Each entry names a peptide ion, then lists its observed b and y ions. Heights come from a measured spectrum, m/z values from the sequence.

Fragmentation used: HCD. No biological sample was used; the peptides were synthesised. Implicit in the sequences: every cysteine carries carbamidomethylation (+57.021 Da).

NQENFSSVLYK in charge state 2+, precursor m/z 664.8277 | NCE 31
mz[147.113]=390 <y1>,
mz[243.109]=999 <b2>,
mz[310.176]=729 <y2>,
mz[372.151]=320 <b3>,
mz[423.260]=589 <y3>,
mz[486.194]=60 <b4>,
mz[522.329]=170 <y4>,
mz[607.806]=20 <y10(2+)>,
mz[609.361]=330 <y5>,
mz[633.263]=50 <b5>,
mz[696.393]=709 <y6>,
mz[843.461]=420 <y7>,
mz[906.395]=10 <b8>,
mz[957.504]=639 <y8>,
mz[1086.547]=839 <y9>

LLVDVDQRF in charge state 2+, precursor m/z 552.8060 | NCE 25
mz[227.175]=579 <b2>,
mz[322.187]=20 <y2>,
mz[326.244]=80 <b3>,
mz[439.722]=150 <y7(2+)>,
mz[441.271]=70 <b4>,
mz[450.246]=110 <y3>,
mz[470.267]=20 <b8(2+)>,
mz[496.264]=40 <y8(2+)>,
mz[540.339]=30 <b5>,
mz[565.273]=160 <y4>,
mz[655.366]=10 <b6>,
mz[664.341]=160 <y5>,
mz[779.368]=599 <y6>,
mz[878.437]=999 <y7>,
mz[991.521]=90 <y8>

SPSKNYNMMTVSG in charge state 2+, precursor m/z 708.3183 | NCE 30
mz[163.071]=999 <y2>,
mz[185.092]=280 <b2>,
mz[262.140]=400 <y3>,
mz[272.124]=80 <b3>,
mz[363.187]=130 <y4>,
mz[396.188]=140 <b7(2+)>,
mz[400.219]=230 <b4>,
mz[461.708]=579 <b8(2+)>,
mz[494.228]=90 <y5>,
mz[514.262]=170 <b5>,
mz[527.228]=270 <b9(2+)>,
mz[577.752]=709 <b10(2+)>,
mz[625.268]=20 <y6>,
mz[627.286]=150 <b11(2+)>,
mz[670.802]=170 <b12(2+)>,
mz[677.325]=270 <b6>,
mz[739.311]=40 <y7>,
mz[791.368]=599 <b7>,
mz[922.409]=949 <b8>,
mz[1053.449]=599 <b9>,
mz[1154.497]=649 <b10>,
mz[1231.545]=50 <y11>,
mz[1253.565]=170 <b11>

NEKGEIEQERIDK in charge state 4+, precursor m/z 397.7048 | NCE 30
mz[147.113]=579 <y1>,
mz[262.140]=250 <y2>,
mz[266.166]=50 <y4(2+)>,
mz[330.687]=90 <y5(2+)>,
mz[336.172]=40 <b6(2+)>,
mz[372.188]=100 <b3>,
mz[375.224]=80 <y3>,
mz[387.203]=340 <y9(3+)>,
mz[394.717]=400 <y6(2+)>,
mz[429.209]=100 <b4>,
mz[459.238]=999 <y7(2+)>,
mz[515.780]=749 <y8(2+)>,
mz[531.325]=190 <y4>,
mz[558.252]=40 <b5>,
mz[580.301]=80 <y9(2+)>,
mz[608.812]=490 <y10(2+)>,
mz[660.367]=380 <y5>,
mz[672.859]=60 <y11(2+)>,
mz[788.426]=539 <y6>,
mz[800.378]=80 <b7>,
mz[917.469]=440 <y7>,
mz[1030.553]=60 <y8>

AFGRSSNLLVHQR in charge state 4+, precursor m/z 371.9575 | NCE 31
mz[175.119]=260 <y1>,
mz[219.113]=30 <b2>,
mz[220.622]=310 <y3(2+)>,
mz[270.156]=120 <y4(2+)>,
mz[303.178]=240 <y2>,
mz[326.698]=60 <y5(2+)>,
mz[383.240]=10 <y6(2+)>,
mz[422.906]=100 <y11(3+)>,
mz[440.236]=859 <y3>,
mz[471.928]=50 <y12(3+)>,
mz[539.305]=999 <y4>,
mz[633.855]=30 <y11(2+)>,
mz[652.389]=300 <y5>,
mz[720.342]=20 <b7>,
mz[765.473]=20 <y6>,
mz[833.426]=10 <b8>

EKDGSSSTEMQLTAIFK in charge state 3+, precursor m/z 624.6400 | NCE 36
mz[147.113]=400 <y1>,
mz[258.145]=70 <b2>,
mz[294.181]=999 <y2>,
mz[373.172]=40 <b3>,
mz[407.265]=280 <y3>,
mz[478.302]=400 <y4>,
mz[517.225]=30 <b5>,
mz[579.350]=759 <y5>,
mz[604.257]=30 <b6>,
mz[691.289]=90 <b7>,
mz[692.434]=859 <y6>,
mz[792.337]=90 <b8>,
mz[820.493]=420 <y7>,
mz[921.380]=320 <b9>,
mz[951.533]=320 <y8>,
mz[1052.420]=30 <b10>,
mz[1080.576]=90 <y9>,
mz[1180.479]=20 <b11>

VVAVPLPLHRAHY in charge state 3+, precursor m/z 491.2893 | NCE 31
mz[199.144]=360 <b2>,
mz[270.181]=300 <b3>,
mz[319.140]=40 <y2>,
mz[342.172]=20 <y5(2+)>,
mz[369.250]=20 <b4>,
mz[398.714]=20 <y6(2+)>,
mz[447.241]=939 <y7(2+)>,
mz[503.783]=100 <y8(2+)>,
mz[546.278]=50 <y4>,
mz[552.309]=999 <y9(2+)>,
mz[601.843]=100 <y10(2+)>,
mz[637.362]=250 <y11(2+)>,
mz[645.893]=20 <b12(2+)>,
mz[683.337]=80 <y5>,
mz[686.896]=60 <y12(2+)>,
mz[796.421]=30 <y6>,
mz[893.474]=519 <y7>,
mz[1006.558]=30 <y8>,
mz[1103.611]=130 <y9>

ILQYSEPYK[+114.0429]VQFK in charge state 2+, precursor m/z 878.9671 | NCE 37
mz[147.113]=130 <y1>,
mz[227.175]=380 <b2>,
mz[294.181]=300 <y2>,
mz[355.234]=390 <b3>,
mz[422.240]=200 <y3>,
mz[512.285]=120 <y7(2+)>,
mz[518.297]=20 <b4>,
mz[521.308]=460 <y4>,
mz[763.446]=270 <y5>,
mz[926.509]=130 <y6>,
mz[1023.562]=999 <y7>,
mz[1152.605]=110 <y8>,
mz[1239.637]=260 <y9>,
mz[1402.700]=160 <y10>